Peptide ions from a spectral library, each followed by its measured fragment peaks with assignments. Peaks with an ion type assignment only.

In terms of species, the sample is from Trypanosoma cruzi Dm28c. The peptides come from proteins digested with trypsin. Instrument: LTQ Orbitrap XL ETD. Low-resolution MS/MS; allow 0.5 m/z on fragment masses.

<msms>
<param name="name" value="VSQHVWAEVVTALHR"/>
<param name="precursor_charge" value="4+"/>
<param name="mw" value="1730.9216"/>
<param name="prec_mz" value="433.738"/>
<mass>545.11 498.40 597.29 591.43 496.28 299.27 709.53 516.04 312.22 696.42 937.55 598.27</mass>
<rel_int>1000 131 129 120 104 85 85 84 61 35 33 32</rel_int>
<label>"y14^3" "y9^2" "y5" "y10^2" "y4" "y5^2" "y12^2" "y13^3" "y2" "y6" "b8" "y5 M+1"</label>
</msms>
Certainty: near certain, 99%